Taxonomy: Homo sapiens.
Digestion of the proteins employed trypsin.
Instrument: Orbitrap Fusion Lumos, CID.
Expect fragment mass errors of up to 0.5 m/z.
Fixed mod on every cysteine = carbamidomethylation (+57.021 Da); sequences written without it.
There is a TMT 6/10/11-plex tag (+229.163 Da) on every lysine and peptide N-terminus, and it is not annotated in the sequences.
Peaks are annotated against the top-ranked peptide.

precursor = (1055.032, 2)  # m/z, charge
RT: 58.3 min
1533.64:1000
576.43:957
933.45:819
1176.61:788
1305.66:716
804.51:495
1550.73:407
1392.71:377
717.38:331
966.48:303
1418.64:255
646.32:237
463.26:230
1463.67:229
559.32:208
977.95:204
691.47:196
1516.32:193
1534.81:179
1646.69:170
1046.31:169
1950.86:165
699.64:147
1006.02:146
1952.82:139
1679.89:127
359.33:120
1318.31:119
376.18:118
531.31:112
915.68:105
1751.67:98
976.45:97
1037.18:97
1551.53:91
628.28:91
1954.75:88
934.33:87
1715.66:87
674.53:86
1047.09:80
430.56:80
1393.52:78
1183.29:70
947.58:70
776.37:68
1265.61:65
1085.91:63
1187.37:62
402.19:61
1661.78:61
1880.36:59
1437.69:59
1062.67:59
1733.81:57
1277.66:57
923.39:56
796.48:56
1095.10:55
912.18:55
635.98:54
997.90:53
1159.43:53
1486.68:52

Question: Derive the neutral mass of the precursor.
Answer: Using (m/z − 1.00728) × 2, the mass is 2108.049 Da.

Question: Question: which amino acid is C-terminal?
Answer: It is lysine (K).

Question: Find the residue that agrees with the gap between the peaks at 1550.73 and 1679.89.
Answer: Subtraction gives 129.16, which matches the residue mass of glutamate (E) (129.04).

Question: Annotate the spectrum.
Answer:
359.33  b1 or y1-NH3
376.18  y1
402.19  a2
463.26  y2
531.31  a3
559.32  b3
576.43  y3
628.28  b4-H2O
646.32  b4
691.47  y4
717.38  b5
776.37  a6
804.51  y5
933.45  b7 or y6
1046.31  precursor-H2O²⁺
1062.67  y7
1159.43  b9-NH3
1176.61  y8
1277.66  a10
1305.66  y9
1392.71  y10
1393.52  y10 isotope
1418.64  b11
1463.67  y11
1533.64  b12
1534.81  b12 isotope
1550.73  y12
1646.69  b13
1661.78  y13-H2O
1679.89  y13

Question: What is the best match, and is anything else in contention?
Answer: EAESASENEEIDISK
Confidence: confident

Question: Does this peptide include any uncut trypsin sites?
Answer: No, none.

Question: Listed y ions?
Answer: y1, y2, y3, y4, y5, y7, y8, y9, y10, y11, y12 and y13.